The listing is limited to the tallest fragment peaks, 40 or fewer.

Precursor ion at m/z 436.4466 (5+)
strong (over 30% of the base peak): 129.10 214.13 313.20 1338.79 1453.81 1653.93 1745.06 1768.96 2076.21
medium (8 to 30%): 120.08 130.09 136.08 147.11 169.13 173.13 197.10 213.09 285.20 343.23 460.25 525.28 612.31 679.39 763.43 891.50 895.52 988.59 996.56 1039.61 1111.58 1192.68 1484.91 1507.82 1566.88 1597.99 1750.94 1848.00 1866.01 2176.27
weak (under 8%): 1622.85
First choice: GRVPDSIDYRKKGYVTPVK
Chance of being right: 99%
Mods: none
Mass error: +0.4 ppm
Protein match: Cathepsin K (Ctsk, P55097)
Position in protein: 113-131
Identified fragments: 1338.79 y11, 1653.93 y14, 1453.81 y12, 313.20 b3, 1768.96 y15, 214.13 b2, 129.10 y1-H2O, 1566.88 y13, 197.10 b2-NH3, 285.20 a3, 147.11 y1, 343.23 y3, 1866.01 y16, 1750.94 y15-H2O, 130.09 y1-NH3, 213.09 int PD, 525.28 b5, 136.08 immonium Y, 763.43 y7, 1848.00 y16-H2O, 612.31 b6

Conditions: The material is from Mus musculus. Tissue homogenised in 6M guanidine HCl, proteins precipitated with 80% acetonitrile, HLB micro-elution SPE, reduction and alkylation; nano and normal flow LC-MS/MS on Ultimate 3000 with Q Exactive Plus, data-dependent acquisition, intact peptide search. The sample: extract: 80% acetonitrile supernatant, HLB solid phase extraction, reduced and alkylated peptides. Digestion enzyme: none used.